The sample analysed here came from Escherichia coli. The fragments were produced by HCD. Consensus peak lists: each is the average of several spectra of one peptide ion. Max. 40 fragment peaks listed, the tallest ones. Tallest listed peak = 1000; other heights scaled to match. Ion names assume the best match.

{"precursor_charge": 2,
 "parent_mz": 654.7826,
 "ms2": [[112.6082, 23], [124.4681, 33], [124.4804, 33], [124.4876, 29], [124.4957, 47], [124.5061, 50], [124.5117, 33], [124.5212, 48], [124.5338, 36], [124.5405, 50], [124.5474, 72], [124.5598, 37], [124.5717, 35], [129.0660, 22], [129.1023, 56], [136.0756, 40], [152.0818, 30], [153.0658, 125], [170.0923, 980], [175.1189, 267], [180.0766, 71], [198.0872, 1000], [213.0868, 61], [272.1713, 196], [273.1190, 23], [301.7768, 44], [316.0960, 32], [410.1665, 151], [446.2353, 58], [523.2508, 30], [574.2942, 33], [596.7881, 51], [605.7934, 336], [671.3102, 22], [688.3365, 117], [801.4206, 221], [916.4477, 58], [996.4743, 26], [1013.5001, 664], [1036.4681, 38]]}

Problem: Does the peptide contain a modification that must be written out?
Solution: Yes; phosphorylation on S2.

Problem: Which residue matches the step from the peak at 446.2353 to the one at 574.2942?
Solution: Gap: 128.0589 | Match: glutamine (Q) | Residue mass: 128.0586

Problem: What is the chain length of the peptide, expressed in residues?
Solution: 11 amino acid residues.

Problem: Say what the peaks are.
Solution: 198.0872 (b(2)-98) | 1013.5001 (y(9)) | 605.7934 (parent-98(2+)) | 175.1189 (y(1)) | 801.4206 (y(7)) | 410.1665 (b(4)-98) | 688.3365 (y(6)) | 213.0868 (internal PD) | 916.4477 (y(8)) | 446.2353 (y(4)) | 1036.4681 (b(10)-98) | 574.2942 (y(5)) | 523.2508 (b(5)-98) | 996.4743 (y(9)-17) | 273.1190 (y(2)-17) | 671.3102 (y(6)-17)

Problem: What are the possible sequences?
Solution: QS[Phospho]PDINQGVDR
Conf.: firm

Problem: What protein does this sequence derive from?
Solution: S-adenosylmethionine synthase (metK, P0A817), residues 99 to 109.

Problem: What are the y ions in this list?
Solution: y1, y4, y5, y6, y7, y8 and y9.

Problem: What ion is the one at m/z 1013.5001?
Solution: m/z 1013.5001: y(9), the last 9 residues (PDINQGVDR), charge 1+.